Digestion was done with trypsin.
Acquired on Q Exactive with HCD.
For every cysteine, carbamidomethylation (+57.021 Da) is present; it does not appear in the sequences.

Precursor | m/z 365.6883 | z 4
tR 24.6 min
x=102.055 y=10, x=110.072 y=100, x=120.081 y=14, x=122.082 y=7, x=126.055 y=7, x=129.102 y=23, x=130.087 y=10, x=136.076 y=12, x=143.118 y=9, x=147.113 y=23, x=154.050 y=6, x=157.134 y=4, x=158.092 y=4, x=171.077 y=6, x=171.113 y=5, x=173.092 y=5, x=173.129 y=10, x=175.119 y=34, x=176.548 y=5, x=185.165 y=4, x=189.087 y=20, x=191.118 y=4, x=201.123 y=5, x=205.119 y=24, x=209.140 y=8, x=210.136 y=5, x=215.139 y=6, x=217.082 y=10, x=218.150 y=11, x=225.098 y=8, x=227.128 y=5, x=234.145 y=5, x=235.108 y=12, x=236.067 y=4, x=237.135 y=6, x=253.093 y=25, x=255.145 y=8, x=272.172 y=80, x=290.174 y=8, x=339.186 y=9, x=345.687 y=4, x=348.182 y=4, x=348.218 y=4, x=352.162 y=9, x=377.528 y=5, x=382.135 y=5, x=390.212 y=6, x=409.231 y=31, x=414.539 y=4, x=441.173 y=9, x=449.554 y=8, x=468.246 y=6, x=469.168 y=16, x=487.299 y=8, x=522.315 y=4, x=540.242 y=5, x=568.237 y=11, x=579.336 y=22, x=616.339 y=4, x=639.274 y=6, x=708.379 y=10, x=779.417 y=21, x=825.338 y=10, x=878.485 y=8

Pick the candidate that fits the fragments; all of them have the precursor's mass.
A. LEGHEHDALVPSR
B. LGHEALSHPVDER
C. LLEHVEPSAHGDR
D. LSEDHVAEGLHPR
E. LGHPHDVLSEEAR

LSEDHVAEGLHPR, candidate D.

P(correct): 99%
Fragment assignments: {"Imm-E": 102.055, "Imm-H": 110.072, "int VA-CO": 143.118, "y1-NH3": 158.092, "int VA": 171.113, "a2": 173.129, "y1": 175.119, "int SE-CO": 189.087, "b2": 201.123, "y3 2+": 205.119, "int HV-CO": 209.140, "int SE": 217.082, "int DH-CO": 225.098, "int HV": 237.135, "int DH": 253.093, "y2-NH3": 255.145, "y2": 272.172, "y5 2+": 290.174, "y9 3+": 339.186, "y6-H2O 2+": 345.687, "int DHV": 352.162, "y10 3+": 377.528, "int EDH": 382.135, "y7 2+": 390.212, "y3": 409.231, "y12 3+": 449.554, "int SEDH": 469.168, "y4": 522.315, "y5": 579.336, "y6": 708.379, "y7": 779.417, "y8": 878.485}